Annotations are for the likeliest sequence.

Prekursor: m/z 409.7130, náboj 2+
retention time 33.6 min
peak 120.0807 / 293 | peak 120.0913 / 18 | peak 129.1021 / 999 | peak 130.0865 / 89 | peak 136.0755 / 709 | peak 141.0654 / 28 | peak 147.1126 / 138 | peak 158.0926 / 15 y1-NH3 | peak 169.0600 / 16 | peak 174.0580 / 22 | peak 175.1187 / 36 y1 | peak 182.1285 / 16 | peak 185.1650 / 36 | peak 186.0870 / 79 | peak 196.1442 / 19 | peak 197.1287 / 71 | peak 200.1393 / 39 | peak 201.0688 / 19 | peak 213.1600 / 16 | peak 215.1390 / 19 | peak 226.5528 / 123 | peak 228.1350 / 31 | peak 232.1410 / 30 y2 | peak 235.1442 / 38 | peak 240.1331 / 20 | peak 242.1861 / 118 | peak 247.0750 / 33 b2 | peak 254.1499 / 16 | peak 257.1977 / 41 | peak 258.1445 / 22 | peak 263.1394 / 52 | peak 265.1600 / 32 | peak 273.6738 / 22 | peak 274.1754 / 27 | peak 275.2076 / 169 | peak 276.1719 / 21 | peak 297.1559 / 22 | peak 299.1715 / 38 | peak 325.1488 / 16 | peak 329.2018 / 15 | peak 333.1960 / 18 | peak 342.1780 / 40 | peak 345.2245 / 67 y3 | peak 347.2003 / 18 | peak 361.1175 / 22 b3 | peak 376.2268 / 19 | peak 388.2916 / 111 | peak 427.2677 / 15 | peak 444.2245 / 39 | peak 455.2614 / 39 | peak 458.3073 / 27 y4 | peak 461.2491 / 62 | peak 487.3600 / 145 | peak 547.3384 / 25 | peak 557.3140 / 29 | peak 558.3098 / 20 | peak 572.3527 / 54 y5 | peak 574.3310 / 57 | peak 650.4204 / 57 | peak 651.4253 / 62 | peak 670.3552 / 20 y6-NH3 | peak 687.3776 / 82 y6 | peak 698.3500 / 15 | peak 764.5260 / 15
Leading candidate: MDNIIGR (confidence 0.90)
Theoretical neutral mass: 817.4116 Da
Precursor error: -0.2 ppm
Share of listed intensity explained: 8%
Backbone bonds with an ion: 6 of 6
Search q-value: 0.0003
Source protein: Ribosomal RNA small subunit methyltransferase I (rsmI, H9UE62)
Residues: 70-76
Protein's organism: Fervidobacterium pennivorans
Order taken from the database: none
Likely co-fragmented peptide: FKANIYVLKK (3+), giving y1 147.1126, y2 275.2076, b2 276.1719, y3 388.2916, b4 461.2491, y4 487.3600, b5 574.3310, y5 650.4204

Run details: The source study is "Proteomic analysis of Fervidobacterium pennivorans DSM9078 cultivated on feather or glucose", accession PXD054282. The sample material stems from Fervidobacterium pennivorans DSM 9078. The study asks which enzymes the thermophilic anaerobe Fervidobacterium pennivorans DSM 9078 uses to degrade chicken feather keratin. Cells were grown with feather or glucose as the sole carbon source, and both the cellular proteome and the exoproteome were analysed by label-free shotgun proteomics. The sample: strain: DSM 9078; genome: CP003260. Protein digestion was performed with trypsin. The spectra were recorded on Orbitrap Exploris 480.